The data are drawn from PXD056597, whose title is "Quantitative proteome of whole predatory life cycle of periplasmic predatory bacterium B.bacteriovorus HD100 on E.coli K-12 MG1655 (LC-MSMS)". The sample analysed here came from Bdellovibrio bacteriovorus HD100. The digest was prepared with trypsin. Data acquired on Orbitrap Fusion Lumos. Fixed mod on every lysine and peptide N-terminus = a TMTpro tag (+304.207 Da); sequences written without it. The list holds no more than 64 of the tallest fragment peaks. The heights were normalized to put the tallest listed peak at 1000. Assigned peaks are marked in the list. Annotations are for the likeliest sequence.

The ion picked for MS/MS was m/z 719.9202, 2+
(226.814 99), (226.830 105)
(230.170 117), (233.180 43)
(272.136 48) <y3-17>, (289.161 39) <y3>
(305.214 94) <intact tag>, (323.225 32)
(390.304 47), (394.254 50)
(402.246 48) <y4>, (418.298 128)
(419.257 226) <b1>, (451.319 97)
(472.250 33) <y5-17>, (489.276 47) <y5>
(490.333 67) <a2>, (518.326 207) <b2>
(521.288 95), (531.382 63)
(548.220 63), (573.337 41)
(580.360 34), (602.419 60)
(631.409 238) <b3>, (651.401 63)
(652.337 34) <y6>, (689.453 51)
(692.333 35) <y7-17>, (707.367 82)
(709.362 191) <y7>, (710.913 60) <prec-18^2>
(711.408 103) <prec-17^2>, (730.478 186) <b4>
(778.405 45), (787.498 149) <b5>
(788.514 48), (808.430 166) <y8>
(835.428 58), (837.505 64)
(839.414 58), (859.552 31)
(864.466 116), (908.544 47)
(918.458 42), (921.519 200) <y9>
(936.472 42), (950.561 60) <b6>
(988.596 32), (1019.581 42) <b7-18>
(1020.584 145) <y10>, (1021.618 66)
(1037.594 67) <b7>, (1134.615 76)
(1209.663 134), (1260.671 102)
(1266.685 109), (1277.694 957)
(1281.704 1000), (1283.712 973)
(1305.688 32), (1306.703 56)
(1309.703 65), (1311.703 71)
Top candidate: NVLVGYSLGGR (confidence 99%)
Modifications: only the fixed ones; Calculated mass: 1437.8265 Da; Error: -0.4 ppm; Matched intensity: 31%; Neutral mass: 1437.826 Da; Residues whose order the peaks leave open: G9-R11
Further peaks fit a co-eluting peptide: IIASVAEK (2+), giving y1 = 451.32 | b2 = 531.38 | y2 = 580.36 | b3 = 602.42 | y3 = 651.40 | b4 = 689.45 | b5 = 788.51 | b6 = 859.55 | b7 = 988.60 | y7 = 1021.62